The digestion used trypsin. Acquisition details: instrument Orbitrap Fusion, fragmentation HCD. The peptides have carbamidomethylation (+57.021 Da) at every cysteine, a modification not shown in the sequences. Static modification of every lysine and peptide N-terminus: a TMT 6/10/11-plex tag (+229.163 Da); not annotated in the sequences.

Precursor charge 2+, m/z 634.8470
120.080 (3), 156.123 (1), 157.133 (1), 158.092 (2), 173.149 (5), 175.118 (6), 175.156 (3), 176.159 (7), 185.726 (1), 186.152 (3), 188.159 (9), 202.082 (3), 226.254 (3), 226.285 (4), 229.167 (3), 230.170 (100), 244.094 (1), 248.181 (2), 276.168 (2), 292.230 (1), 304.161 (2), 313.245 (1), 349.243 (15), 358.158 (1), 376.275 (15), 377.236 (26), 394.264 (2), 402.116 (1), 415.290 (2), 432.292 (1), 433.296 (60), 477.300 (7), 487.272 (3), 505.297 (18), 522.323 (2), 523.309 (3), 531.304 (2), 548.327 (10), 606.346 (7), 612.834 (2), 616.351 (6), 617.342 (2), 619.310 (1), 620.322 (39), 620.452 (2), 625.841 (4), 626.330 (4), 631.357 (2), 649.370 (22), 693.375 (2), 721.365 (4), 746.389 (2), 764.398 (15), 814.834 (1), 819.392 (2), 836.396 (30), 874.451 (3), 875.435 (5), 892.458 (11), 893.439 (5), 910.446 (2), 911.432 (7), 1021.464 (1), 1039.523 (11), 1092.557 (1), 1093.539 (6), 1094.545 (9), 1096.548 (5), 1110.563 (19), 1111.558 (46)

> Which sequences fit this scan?
FQDTDGK
How sure: secure, 99%
Other contenders: none in contention

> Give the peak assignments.
120.080 imm(F) | 230.170 tag ion | 244.094 internal QD | 349.243 a(1) | 376.275 y(1) | 377.236 b(1) | 433.296 y(2) | 477.300 a(2) | 505.297 b(2) | 531.304 y(3)-NH3 | 548.327 y(3) | 620.322 b(3) | 625.841 precursor-H2O^2+ | 626.330 precursor-NH3^2+ | 631.357 y(4)-H2O | 649.370 y(4) | 693.375 a(4) | 721.365 b(4) | 746.389 y(5)-H2O | 764.398 y(5) | 836.396 b(5) | 874.451 y(6)-H2O | 875.435 y(6)-NH3 | 892.458 y(6)

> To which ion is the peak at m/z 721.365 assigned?
m/z 721.365 is labelled b(4), which refers to the first 4 residues (FQDT), charge 1+.